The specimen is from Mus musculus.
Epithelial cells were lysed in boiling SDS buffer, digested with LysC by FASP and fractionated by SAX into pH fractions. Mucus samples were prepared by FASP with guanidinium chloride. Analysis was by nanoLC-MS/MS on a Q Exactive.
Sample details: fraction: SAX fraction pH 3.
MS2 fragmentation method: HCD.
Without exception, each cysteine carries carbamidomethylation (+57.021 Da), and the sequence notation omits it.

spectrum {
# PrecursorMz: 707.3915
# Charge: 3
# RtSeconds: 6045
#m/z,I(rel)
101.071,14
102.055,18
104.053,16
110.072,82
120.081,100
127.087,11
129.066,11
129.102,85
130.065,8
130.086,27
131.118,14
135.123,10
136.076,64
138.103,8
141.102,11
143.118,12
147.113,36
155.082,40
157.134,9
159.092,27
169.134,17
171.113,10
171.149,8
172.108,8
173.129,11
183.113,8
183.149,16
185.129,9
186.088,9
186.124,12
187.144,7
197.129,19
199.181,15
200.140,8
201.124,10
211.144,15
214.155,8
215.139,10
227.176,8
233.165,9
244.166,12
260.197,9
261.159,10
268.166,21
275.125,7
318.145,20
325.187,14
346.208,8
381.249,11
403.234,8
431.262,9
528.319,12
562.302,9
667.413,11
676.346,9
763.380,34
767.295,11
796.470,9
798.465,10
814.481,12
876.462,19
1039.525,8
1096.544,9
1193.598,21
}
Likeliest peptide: GKTPGIIFIPGYLSNMNGIK (99%)
Modifications: none; Chemical formula: C98H158N24O26S; Monoisotopic mass: 2119.1500 Da; Precursor mass error: +1.3 ppm; Explained intensity: 50%; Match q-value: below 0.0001; Species: Mus musculus
What each peak is:
m/z 104.053: imm. M
m/z 120.081: imm. F
m/z 129.102: y1-18
m/z 130.086: y1-17
m/z 136.076: imm. Y
m/z 147.113: y1
m/z 186.124: b2
m/z 260.197: y2
m/z 268.166: internal PGI
m/z 318.145: internal PGY
m/z 381.249: internal PGII
m/z 431.262: y4
m/z 528.319: internal PGIIF
m/z 562.302: y5
m/z 667.413: b7
m/z 676.346: y6
m/z 763.380: y7
m/z 796.470: b8-18
m/z 814.481: b8
m/z 876.462: y8
m/z 1039.525: y9
m/z 1096.544: y10
m/z 1193.598: y11